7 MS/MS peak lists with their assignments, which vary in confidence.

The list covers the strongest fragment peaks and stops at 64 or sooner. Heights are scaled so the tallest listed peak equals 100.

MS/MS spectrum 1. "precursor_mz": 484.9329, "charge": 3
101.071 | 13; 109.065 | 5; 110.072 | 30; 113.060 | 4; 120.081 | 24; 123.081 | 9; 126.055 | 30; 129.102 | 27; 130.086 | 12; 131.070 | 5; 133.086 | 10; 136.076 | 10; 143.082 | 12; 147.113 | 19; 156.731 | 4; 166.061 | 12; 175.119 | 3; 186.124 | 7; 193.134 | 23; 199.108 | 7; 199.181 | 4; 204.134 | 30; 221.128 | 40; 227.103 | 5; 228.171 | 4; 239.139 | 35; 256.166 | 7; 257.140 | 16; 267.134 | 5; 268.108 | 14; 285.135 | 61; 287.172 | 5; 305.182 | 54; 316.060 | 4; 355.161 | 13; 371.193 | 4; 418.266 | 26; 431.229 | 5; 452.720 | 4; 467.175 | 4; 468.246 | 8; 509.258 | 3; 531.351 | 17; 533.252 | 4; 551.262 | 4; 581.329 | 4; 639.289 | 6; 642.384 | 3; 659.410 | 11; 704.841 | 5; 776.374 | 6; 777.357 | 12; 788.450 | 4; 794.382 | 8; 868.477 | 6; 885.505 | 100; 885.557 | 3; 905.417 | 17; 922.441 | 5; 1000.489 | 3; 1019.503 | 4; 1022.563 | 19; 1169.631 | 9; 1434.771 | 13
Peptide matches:
* (ac)-QLFHPEQLITGK (confidence 0.40)
* (ac)-QIFHPEQLITGK (confidence 0.40)
Explained peaks (top candidate):
101.071 | 13 Q immonium; 109.065 | 5 ?; 110.072 | 30 H immonium; 113.060 | 4 ?; 120.081 | 24 F immonium; 123.081 | 9 ?; 126.055 | 30 ?; 129.102 | 27 y1-H2O; 130.086 | 12 y1-NH3; 131.070 | 5 ?; 133.086 | 10 ?; 136.076 | 10 ?; 143.082 | 12 a1; 147.113 | 19 y1; 156.731 | 4 ?; 166.061 | 12 ?; 175.119 | 3 ?; 186.124 | 7 y2-H2O; 193.134 | 23 ?; 199.108 | 7 internal PE-CO; 199.181 | 4 ?; 204.134 | 30 y2; 221.128 | 40 ?; 227.103 | 5 internal PE; 228.171 | 4 ?; 239.139 | 35 ?; 256.166 | 7 a2; 257.140 | 16 internal FH-CO; 267.134 | 5 b2-NH3; 268.108 | 14 ?; 285.135 | 61 internal FH; 287.172 | 5 y3-H2O; 305.182 | 54 y3; 316.060 | 4 ?; 355.161 | 13 internal PEQ; 371.193 | 4 internal EQL; 418.266 | 26 y4; 431.229 | 5 b3; 452.720 | 4 b7-H2O(2+); 467.175 | 4 ?; 468.246 | 8 internal PEQL; 509.258 | 3 b8-H2O(2+); 531.351 | 17 y5; 533.252 | 4 ?; 551.262 | 4 b4-NH3; 581.329 | 4 internal PEQLI; 639.289 | 6 ?; 642.384 | 3 y6-NH3; 659.410 | 11 y6; 704.841 | 5 ?; 776.374 | 6 b6-H2O; 777.357 | 12 b6-NH3; 788.450 | 4 y7; 794.382 | 8 b6; 868.477 | 6 y8-NH3; 885.505 | 100 y8; 885.557 | 3 ?; 905.417 | 17 b7-NH3; 922.441 | 5 b7; 1000.489 | 3 ?; 1019.503 | 4 ?; 1022.563 | 19 y9; 1169.631 | 9 y10; 1434.771 | 13 ?

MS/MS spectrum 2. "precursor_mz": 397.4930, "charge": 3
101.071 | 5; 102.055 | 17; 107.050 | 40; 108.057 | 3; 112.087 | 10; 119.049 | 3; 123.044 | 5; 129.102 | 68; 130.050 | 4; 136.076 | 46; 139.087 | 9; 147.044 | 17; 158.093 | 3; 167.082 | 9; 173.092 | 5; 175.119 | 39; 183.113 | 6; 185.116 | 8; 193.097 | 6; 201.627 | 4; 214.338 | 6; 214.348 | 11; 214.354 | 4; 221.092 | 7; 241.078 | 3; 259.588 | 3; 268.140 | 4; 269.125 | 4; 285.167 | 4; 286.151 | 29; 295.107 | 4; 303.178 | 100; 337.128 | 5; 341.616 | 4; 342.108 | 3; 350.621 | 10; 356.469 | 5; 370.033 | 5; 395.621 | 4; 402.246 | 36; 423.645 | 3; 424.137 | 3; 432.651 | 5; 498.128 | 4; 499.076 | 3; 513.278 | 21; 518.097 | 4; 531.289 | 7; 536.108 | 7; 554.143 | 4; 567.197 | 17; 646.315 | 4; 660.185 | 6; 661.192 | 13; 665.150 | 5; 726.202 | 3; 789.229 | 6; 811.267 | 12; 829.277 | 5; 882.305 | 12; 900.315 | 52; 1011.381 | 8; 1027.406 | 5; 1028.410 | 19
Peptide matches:
* YKAEDEVQR plus an iron(III) ion in place of three protons (+52.911 Da), site not determined (confidence 0.90)
Explained peaks:
101.071 | 5 Q immonium; 102.055 | 17 E immonium; 107.050 | 40 ?; 108.057 | 3 ?; 112.087 | 10 R-NH3 immonium; 119.049 | 3 ?; 123.044 | 5 ?; 129.102 | 68 ?; 130.050 | 4 ?; 136.076 | 46 Y immonium; 139.087 | 9 ?; 147.044 | 17 ?; 158.093 | 3 y1-NH3; 167.082 | 9 ?; 173.092 | 5 ?; 175.119 | 39 y1; 183.113 | 6 ?; 185.116 | 8 ?; 193.097 | 6 ?; 201.627 | 4 y3(2+); 214.338 | 6 ?; 214.348 | 11 ?; 214.354 | 4 ?; 221.092 | 7 ?; 241.078 | 3 ?; 259.588 | 3 ?; 268.140 | 4 ?; 269.125 | 4 ?; 285.167 | 4 y2-H2O; 286.151 | 29 y2-NH3; 295.107 | 4 ?; 303.178 | 100 y2; 337.128 | 5 ?; 341.616 | 4 ?; 342.108 | 3 ?; 350.621 | 10 ?; 356.469 | 5 ?; 370.033 | 5 ?; 395.621 | 4 ?; 402.246 | 36 y3; 423.645 | 3 ?; 424.137 | 3 ?; 432.651 | 5 ?; 498.128 | 4 ?; 499.076 | 3 ?; 513.278 | 21 y4-H2O; 518.097 | 4 ?; 531.289 | 7 y4; 536.108 | 7 ?; 554.143 | 4 ?; 567.197 | 17 ?; 646.315 | 4 y5; 660.185 | 6 b5; 661.192 | 13 ?; 665.150 | 5 ?; 726.202 | 3 ?; 789.229 | 6 b6; 811.267 | 12 ?; 829.277 | 5 ?; 882.305 | 12 ?; 900.315 | 52 ?; 1011.381 | 8 ?; 1027.406 | 5 y8; 1028.410 | 19 ?

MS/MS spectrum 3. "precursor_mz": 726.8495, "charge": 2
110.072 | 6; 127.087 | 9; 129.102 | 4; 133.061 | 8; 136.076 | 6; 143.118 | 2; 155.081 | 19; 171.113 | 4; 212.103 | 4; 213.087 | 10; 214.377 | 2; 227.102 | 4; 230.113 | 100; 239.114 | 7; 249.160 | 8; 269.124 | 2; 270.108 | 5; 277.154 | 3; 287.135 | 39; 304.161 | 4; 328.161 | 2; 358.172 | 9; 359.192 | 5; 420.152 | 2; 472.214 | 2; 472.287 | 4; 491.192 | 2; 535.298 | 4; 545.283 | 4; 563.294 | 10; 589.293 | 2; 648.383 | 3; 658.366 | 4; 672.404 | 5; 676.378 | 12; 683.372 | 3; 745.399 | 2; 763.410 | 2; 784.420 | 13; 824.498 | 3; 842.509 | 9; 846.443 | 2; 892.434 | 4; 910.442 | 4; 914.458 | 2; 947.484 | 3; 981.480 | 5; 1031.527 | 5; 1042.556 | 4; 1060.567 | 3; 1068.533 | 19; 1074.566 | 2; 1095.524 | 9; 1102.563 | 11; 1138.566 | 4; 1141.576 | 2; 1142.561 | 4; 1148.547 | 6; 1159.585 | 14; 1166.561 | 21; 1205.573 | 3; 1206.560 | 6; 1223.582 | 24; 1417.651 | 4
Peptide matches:
* HTGPGILSM(ox)ANAGPN (confidence 0.99)
Modifications: oxidation on M9
Formula: C60H97N19O21S
Protein: Peptidyl-prolyl cis-trans isomerase A (PPIA, P62937)
Explained peaks:
110.072 | 6 H immonium; 127.087 | 9 internal GP-CO; 129.102 | 4 ?; 133.061 | 8 y1; 136.076 | 6 ?; 143.118 | 2 internal GI-CO; 155.081 | 19 internal GP; 171.113 | 4 internal GI; 212.103 | 4 y2-H2O; 213.087 | 10 y2-NH3; 214.377 | 2 ?; 227.102 | 4 ?; 230.113 | 100 y2; 239.114 | 7 b2; 249.160 | 8 ?; 269.124 | 2 y3-H2O; 270.108 | 5 y3-NH3; 277.154 | 3 ?; 287.135 | 39 y3; 304.161 | 4 ?; 328.161 | 2 ?; 358.172 | 9 y4; 359.192 | 5 ?; 420.152 | 2 internal SM(ox)AN; 472.214 | 2 y5; 472.287 | 4 ?; 491.192 | 2 ?; 535.298 | 4 a6; 545.283 | 4 b6-H2O; 563.294 | 10 b6; 589.293 | 2 ?; 648.383 | 3 a7; 658.366 | 4 b7-H2O; 672.404 | 5 ?; 676.378 | 12 b7; 683.372 | 3 ?; 745.399 | 2 b8-H2O; 763.410 | 2 b8; 784.420 | 13 ?; 824.498 | 3 ?; 842.509 | 9 ?; 846.443 | 2 b9-CH4SO; 892.434 | 4 b9-H2O; 910.442 | 4 b9; 914.458 | 2 ?; 947.484 | 3 ?; 981.480 | 5 b10; 1031.527 | 5 b11-CH4SO; 1042.556 | 4 ?; 1060.567 | 3 ?; 1068.533 | 19 ?; 1074.566 | 2 ?; 1095.524 | 9 b11; 1102.563 | 11 b12-CH4SO; 1138.566 | 4 a12; 1141.576 | 2 ?; 1142.561 | 4 ?; 1148.547 | 6 b12-H2O; 1159.585 | 14 b13-CH4SO; 1166.561 | 21 b12; 1205.573 | 3 b13-H2O; 1206.560 | 6 b13-NH3; 1223.582 | 24 b13; 1417.651 | 4 ?

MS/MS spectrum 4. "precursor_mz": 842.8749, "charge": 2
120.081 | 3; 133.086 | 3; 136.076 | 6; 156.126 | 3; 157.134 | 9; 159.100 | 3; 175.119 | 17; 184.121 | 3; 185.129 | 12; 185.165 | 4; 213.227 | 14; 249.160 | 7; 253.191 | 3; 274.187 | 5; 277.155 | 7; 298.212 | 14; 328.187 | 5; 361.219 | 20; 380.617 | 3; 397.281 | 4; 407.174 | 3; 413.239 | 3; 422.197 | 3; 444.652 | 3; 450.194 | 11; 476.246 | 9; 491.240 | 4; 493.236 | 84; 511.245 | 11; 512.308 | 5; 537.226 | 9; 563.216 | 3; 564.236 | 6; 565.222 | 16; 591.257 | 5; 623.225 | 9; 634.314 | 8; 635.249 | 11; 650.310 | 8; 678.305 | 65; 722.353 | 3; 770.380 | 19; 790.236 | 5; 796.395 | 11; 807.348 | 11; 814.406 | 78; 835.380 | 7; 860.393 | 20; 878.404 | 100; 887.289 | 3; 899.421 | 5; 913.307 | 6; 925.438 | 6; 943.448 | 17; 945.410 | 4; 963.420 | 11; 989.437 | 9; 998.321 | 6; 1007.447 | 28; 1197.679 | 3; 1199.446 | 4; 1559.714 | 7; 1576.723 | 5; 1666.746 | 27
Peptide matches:
* AILVDLEPGTM(ox)DSVR plus an iron(III) ion in place of three protons (+52.911 Da), site not determined (confidence 0.55)
* AILVDLEP(ox)GTMDSVR plus an iron(III) ion in place of three protons (+52.911 Da), site not determined (confidence 0.35)
Explained peaks (top candidate):
120.081 | 3 ?; 133.086 | 3 ?; 136.076 | 6 ?; 156.126 | 3 ?; 157.134 | 9 a2; 159.100 | 3 ?; 175.119 | 17 y1; 184.121 | 3 ?; 185.129 | 12 b2; 185.165 | 4 ?; 213.227 | 14 ?; 249.160 | 7 ?; 253.191 | 3 ?; 274.187 | 5 y2; 277.155 | 7 ?; 298.212 | 14 b3; 328.187 | 5 ?; 361.219 | 20 y3; 380.617 | 3 ?; 397.281 | 4 b4; 407.174 | 3 ?; 413.239 | 3 ?; 422.197 | 3 ?; 444.652 | 3 ?; 450.194 | 11 ?; 476.246 | 9 y4; 491.240 | 4 ?; 493.236 | 84 ?; 511.245 | 11 ?; 512.308 | 5 ?; 537.226 | 9 a5; 563.216 | 3 ?; 564.236 | 6 ?; 565.222 | 16 b5; 591.257 | 5 ?; 623.225 | 9 ?; 634.314 | 8 ?; 635.249 | 11 ?; 650.310 | 8 a6; 678.305 | 65 b6; 722.353 | 3 ?; 770.380 | 19 ?; 790.236 | 5 ?; 796.395 | 11 ?; 807.348 | 11 b7; 814.406 | 78 y8-CH4SO; 835.380 | 7 ?; 860.393 | 20 y8-H2O; 878.404 | 100 y8; 887.289 | 3 ?; 899.421 | 5 ?; 913.307 | 6 ?; 925.438 | 6 ?; 943.448 | 17 y9-CH4SO; 945.410 | 4 ?; 963.420 | 11 ?; 989.437 | 9 y9-H2O; 998.321 | 6 ?; 1007.447 | 28 y9; 1197.679 | 3 ?; 1199.446 | 4 ?; 1559.714 | 7 ?; 1576.723 | 5 ?; 1666.746 | 27 ?

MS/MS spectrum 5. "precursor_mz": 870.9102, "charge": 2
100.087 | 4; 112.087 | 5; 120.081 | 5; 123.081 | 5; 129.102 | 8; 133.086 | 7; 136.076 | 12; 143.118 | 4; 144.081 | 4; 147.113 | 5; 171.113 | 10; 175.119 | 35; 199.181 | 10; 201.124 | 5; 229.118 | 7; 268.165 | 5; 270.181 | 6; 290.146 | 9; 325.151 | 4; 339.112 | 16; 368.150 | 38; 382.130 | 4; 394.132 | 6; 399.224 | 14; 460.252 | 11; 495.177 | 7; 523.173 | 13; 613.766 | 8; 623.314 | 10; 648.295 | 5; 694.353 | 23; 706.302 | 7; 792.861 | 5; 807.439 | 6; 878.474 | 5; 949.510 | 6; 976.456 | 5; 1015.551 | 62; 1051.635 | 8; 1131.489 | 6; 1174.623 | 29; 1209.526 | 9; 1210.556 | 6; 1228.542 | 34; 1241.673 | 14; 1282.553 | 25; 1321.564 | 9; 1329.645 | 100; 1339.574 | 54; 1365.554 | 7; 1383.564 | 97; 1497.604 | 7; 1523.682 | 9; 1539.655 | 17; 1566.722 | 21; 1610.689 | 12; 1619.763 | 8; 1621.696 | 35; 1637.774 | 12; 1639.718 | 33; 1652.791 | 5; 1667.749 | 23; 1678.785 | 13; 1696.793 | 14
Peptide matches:
* IINEPTAAAIAYGLDR plus an iron(III) ion in place of three protons (+52.911 Da), site not determined (confidence 0.90)
Explained peaks:
100.087 | 4 ?; 112.087 | 5 R-NH3 immonium; 120.081 | 5 ?; 123.081 | 5 ?; 129.102 | 8 ?; 133.086 | 7 ?; 136.076 | 12 Y immonium; 143.118 | 4 ?; 144.081 | 4 ?; 147.113 | 5 ?; 171.113 | 10 ?; 175.119 | 35 y1; 199.181 | 10 a2; 201.124 | 5 ?; 229.118 | 7 ?; 268.165 | 5 ?; 270.181 | 6 ?; 290.146 | 9 y2; 325.151 | 4 ?; 339.112 | 16 ?; 368.150 | 38 ?; 382.130 | 4 ?; 394.132 | 6 ?; 399.224 | 14 ?; 460.252 | 11 y4; 495.177 | 7 a4; 523.173 | 13 b4; 613.766 | 8 ?; 623.314 | 10 y5; 648.295 | 5 ?; 694.353 | 23 y6; 706.302 | 7 ?; 792.861 | 5 ?; 807.439 | 6 y7; 878.474 | 5 y8; 949.510 | 6 y9; 976.456 | 5 ?; 1015.551 | 62 ?; 1051.635 | 8 ?; 1131.489 | 6 ?; 1174.623 | 29 ?; 1209.526 | 9 ?; 1210.556 | 6 ?; 1228.542 | 34 ?; 1241.673 | 14 ?; 1282.553 | 25 ?; 1321.564 | 9 b13-NH3; 1329.645 | 100 ?; 1339.574 | 54 ?; 1365.554 | 7 ?; 1383.564 | 97 ?; 1497.604 | 7 ?; 1523.682 | 9 ?; 1539.655 | 17 ?; 1566.722 | 21 ?; 1610.689 | 12 ?; 1619.763 | 8 ?; 1621.696 | 35 ?; 1637.774 | 12 ?; 1639.718 | 33 ?; 1652.791 | 5 ?; 1667.749 | 23 ?; 1678.785 | 13 ?; 1696.793 | 14 ?

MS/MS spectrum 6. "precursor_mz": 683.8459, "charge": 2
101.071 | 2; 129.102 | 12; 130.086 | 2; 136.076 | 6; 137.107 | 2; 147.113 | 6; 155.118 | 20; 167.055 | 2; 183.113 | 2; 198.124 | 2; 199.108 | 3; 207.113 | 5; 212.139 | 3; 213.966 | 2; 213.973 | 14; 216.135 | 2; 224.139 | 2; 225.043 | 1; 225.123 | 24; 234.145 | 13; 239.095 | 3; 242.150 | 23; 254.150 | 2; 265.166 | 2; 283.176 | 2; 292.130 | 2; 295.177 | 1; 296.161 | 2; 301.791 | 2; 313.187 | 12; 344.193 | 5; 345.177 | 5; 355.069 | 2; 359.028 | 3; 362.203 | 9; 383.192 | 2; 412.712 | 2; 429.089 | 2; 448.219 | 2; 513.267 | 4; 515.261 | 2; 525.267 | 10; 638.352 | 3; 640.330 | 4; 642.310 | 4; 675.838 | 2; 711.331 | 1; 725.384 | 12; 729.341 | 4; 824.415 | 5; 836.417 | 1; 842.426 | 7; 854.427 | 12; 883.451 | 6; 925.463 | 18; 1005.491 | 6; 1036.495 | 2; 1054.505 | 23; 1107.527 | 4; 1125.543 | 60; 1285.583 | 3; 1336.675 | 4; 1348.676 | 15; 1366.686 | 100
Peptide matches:
* (+26)-SKAEAESLYQSK (confidence 0.75)
Explained peaks:
101.071 | 2 Q immonium; 129.102 | 12 y1-H2O; 130.086 | 2 y1-NH3; 136.076 | 6 Y immonium; 137.107 | 2 ?; 147.113 | 6 y1; 155.118 | 20 ?; 167.055 | 2 ?; 183.113 | 2 ?; 198.124 | 2 ?; 199.108 | 3 ?; 207.113 | 5 ?; 212.139 | 3 ?; 213.966 | 2 ?; 213.973 | 14 ?; 216.135 | 2 y2-H2O; 224.139 | 2 b2-H2O; 225.043 | 1 ?; 225.123 | 24 b2-NH3; 234.145 | 13 y2; 239.095 | 3 ?; 242.150 | 23 b2; 254.150 | 2 ?; 265.166 | 2 ?; 283.176 | 2 ?; 292.130 | 2 internal YQ; 295.177 | 1 b3-H2O; 296.161 | 2 b3-NH3; 301.791 | 2 ?; 313.187 | 12 b3; 344.193 | 5 y3-H2O; 345.177 | 5 y3-NH3; 355.069 | 2 ?; 359.028 | 3 ?; 362.203 | 9 y3; 383.192 | 2 ?; 412.712 | 2 b8-H2O(2+); 429.089 | 2 ?; 448.219 | 2 ?; 513.267 | 4 b5; 515.261 | 2 ?; 525.267 | 10 y4; 638.352 | 3 y5; 640.330 | 4 ?; 642.310 | 4 b6; 675.838 | 2 ?; 711.331 | 1 b7-H2O; 725.384 | 12 y6; 729.341 | 4 b7; 824.415 | 5 b8-H2O; 836.417 | 1 y7-H2O; 842.426 | 7 b8; 854.427 | 12 y7; 883.451 | 6 ?; 925.463 | 18 y8; 1005.491 | 6 b9; 1036.495 | 2 y9-H2O; 1054.505 | 23 y9; 1107.527 | 4 y10-H2O; 1125.543 | 60 y10; 1285.583 | 3 ?; 1336.675 | 4 ?; 1348.676 | 15 ?; 1366.686 | 100 precursor

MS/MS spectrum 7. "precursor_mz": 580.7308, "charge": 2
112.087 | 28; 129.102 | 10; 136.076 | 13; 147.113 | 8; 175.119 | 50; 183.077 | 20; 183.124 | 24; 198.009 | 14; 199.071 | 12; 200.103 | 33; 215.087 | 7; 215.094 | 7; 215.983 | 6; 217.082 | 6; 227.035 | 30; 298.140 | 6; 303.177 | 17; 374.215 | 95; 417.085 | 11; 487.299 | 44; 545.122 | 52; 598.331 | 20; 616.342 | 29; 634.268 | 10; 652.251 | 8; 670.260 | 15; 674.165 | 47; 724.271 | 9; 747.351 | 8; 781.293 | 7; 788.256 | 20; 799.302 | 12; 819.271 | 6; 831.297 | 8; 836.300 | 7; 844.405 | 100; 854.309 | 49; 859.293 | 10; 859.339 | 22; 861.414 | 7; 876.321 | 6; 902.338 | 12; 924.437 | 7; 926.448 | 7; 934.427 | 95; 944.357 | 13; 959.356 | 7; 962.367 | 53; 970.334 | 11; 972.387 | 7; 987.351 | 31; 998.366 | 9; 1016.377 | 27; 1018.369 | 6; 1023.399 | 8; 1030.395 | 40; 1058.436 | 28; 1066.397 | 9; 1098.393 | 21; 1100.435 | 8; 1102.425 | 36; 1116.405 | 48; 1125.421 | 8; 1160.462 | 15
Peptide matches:
* AQYEEIAQR plus an iron(III) ion in place of three protons (+52.911 Da), site not determined (confidence 0.90)
Explained peaks:
112.087 | 28 R-NH3 immonium; 129.102 | 10 ?; 136.076 | 13 Y immonium; 147.113 | 8 ?; 175.119 | 50 y1; 183.077 | 20 b2-NH3; 183.124 | 24 ?; 198.009 | 14 ?; 199.071 | 12 ?; 200.103 | 33 b2; 215.087 | 7 ?; 215.094 | 7 ?; 215.983 | 6 ?; 217.082 | 6 ?; 227.035 | 30 ?; 298.140 | 6 ?; 303.177 | 17 y2; 374.215 | 95 y3; 417.085 | 11 ?; 487.299 | 44 y4; 545.122 | 52 b4; 598.331 | 20 y5-H2O; 616.342 | 29 y5; 634.268 | 10 ?; 652.251 | 8 ?; 670.260 | 15 ?; 674.165 | 47 b5; 724.271 | 9 ?; 747.351 | 8 ?; 781.293 | 7 ?; 788.256 | 20 ?; 799.302 | 12 ?; 819.271 | 6 ?; 831.297 | 8 ?; 836.300 | 7 ?; 844.405 | 100 ?; 854.309 | 49 ?; 859.293 | 10 ?; 859.339 | 22 ?; 861.414 | 7 ?; 876.321 | 6 ?; 902.338 | 12 ?; 924.437 | 7 ?; 926.448 | 7 ?; 934.427 | 95 ?; 944.357 | 13 ?; 959.356 | 7 ?; 962.367 | 53 ?; 970.334 | 11 ?; 972.387 | 7 ?; 987.351 | 31 ?; 998.366 | 9 ?; 1016.377 | 27 ?; 1018.369 | 6 ?; 1023.399 | 8 ?; 1030.395 | 40 ?; 1058.436 | 28 ?; 1066.397 | 9 ?; 1098.393 | 21 ?; 1100.435 | 8 ?; 1102.425 | 36 ?; 1116.405 | 48 ?; 1125.421 | 8 ?; 1160.462 | 15 precursor

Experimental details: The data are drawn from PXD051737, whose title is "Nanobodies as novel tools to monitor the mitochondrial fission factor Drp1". The biological source of the sample is Homo sapiens. Protein cleavage by trypsin. The instrument used was Q Exactive HF. The peak lists were processed by MaxQuant, which moves fragments of known charge to their 1+ m/z.